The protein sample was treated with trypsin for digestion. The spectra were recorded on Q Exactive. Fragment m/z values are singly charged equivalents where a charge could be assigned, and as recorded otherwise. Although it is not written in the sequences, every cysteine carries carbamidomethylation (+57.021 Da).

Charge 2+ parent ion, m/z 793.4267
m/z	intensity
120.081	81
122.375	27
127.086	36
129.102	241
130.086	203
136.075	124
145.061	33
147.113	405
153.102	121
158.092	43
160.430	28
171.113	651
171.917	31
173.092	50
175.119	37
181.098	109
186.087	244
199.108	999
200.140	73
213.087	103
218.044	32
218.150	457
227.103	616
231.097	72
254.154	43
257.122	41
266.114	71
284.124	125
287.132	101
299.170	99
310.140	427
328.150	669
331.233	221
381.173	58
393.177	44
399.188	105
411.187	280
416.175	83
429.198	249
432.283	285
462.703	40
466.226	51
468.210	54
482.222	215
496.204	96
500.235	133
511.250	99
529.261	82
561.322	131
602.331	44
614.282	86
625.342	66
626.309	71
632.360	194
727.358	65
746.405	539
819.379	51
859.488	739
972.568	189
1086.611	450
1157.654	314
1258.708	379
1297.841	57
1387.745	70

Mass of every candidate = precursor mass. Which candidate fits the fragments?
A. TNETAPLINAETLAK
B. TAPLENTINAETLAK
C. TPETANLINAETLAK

Option C. Compare the matched b and y ions: 11 for A, 11 for B and 19 for C.

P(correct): 0.99
Ion assignments: 199.108 b2 | 859.488 y8 | 328.150 b3 | 171.113 a2 | 227.103 internal PE | 746.405 y7 | 218.150 y2 | 1086.611 y10 | 310.140 b3-H2O | 147.113 y1 | 1258.708 y12 | 1157.654 y11 | 432.283 y4 | 411.187 b4-H2O | 429.198 b4 | 186.087 internal AN | 129.102 y1-H2O | 331.233 y3 | 482.222 b5-H2O | 130.086 y1-NH3 | 632.360 y6 | 972.568 y9 | 500.235 b5 | 561.322 y5 | 181.098 b2-H2O | 399.188 internal PETA | 213.087 internal ET-H2O | 287.132 internal TAN | 299.170 internal ANL | 614.282 b6 | 416.175 internal ETAN | 200.140 y2-H2O | 231.097 internal ET | 1387.745 y13 | 727.358 b7 | 173.092 internal TA | 158.092 internal AN-CO